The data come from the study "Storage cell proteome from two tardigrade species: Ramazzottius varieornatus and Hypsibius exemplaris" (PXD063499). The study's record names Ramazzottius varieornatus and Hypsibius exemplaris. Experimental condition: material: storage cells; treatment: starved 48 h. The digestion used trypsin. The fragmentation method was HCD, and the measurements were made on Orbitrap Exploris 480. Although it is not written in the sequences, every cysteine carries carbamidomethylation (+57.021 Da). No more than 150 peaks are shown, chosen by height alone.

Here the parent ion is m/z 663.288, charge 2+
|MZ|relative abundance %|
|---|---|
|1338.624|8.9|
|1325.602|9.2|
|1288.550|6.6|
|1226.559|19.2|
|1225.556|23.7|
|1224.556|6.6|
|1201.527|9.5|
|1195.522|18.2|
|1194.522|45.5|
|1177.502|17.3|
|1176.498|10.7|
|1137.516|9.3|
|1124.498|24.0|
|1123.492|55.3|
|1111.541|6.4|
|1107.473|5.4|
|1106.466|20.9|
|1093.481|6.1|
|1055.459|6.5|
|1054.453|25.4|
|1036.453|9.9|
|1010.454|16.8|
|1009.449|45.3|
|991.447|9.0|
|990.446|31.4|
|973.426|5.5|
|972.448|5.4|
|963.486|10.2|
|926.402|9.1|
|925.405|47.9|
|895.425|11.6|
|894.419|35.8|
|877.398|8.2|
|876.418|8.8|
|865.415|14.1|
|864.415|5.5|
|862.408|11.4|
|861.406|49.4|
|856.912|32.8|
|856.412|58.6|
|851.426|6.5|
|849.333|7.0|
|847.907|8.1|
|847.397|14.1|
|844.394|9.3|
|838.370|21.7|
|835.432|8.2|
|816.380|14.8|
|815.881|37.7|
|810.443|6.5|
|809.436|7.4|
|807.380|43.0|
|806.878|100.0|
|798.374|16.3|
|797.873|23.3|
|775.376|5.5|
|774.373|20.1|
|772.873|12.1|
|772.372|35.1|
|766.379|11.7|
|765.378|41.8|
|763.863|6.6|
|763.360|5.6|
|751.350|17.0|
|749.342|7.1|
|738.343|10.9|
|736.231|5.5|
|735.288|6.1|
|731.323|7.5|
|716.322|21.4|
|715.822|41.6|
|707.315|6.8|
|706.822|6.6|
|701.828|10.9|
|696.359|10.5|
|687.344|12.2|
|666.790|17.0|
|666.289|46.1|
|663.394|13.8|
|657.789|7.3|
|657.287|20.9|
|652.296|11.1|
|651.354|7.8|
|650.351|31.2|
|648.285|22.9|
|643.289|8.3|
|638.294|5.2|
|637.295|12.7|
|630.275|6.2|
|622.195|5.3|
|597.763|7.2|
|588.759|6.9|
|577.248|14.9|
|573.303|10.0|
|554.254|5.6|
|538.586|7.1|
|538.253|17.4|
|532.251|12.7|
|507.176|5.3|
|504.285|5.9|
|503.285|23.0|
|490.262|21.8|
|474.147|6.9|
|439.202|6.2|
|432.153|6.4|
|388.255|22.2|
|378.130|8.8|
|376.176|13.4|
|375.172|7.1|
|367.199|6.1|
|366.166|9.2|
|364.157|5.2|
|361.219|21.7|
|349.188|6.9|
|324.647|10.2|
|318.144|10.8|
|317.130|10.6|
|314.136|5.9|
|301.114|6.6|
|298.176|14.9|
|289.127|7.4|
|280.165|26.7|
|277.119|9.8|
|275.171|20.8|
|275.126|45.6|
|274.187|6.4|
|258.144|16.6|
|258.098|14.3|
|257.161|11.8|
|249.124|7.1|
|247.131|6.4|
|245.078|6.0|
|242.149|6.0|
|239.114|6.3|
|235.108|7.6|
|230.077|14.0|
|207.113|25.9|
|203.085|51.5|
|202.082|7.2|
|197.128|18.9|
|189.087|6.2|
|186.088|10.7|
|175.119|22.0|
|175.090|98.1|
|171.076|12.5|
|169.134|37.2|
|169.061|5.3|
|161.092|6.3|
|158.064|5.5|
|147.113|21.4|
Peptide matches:
1. MANDEDFDLQK - very high
Formula: C55H84N14O22S
Cleavages seen: 10 of 10
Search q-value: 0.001
Source protein: Uncharacterized protein (RvY_02173-1, A0A1D1UMK1)
Taxon: Ramazzottius varieornatus
Precursor neutral mass: 1324.561 Da
Peak annotations:
147.113,y1
275.171,y2
388.255,y3
503.285,y4
650.351,y5
765.378,y6
894.419,y7
1009.449,y8
1123.492,y9
1194.522,y10
597.763,y10++
203.085,b2
317.130,b3
432.153,b4
257.161,y2-H2O
258.144,y2-NH3
876.418,y7-H2O
877.398,y7-NH3
439.202,y7-NH3++
1106.466,y9-NH3
1177.502,y10-NH3
588.759,y10-H2O++
175.090,a2
301.114,internal AND
378.130,internal DFD
474.147,internal NDED
507.176,internal DEDF
504.285,y4 M+1
651.354,y5 M+1
766.379,y6 M+1
895.425,y7 M+1
1010.454,y8 M+1
1107.473,y9-NH3 M+1
1124.498,y9 M+1
1195.522,y10 M+1
Probable co-eluting peptide: HHTSGGATQSETHVISVPVTSFESSNM[+15.9949]ESVR, charge 5, m/z 663.71; its peaks: y1 175.119, y2 274.187, b2 275.126, y3 361.219, y4 490.262, b6 577.248, y5 637.295, b7 648.285, y7 838.370, y8 925.405, y9 1054.453, y11 1288.550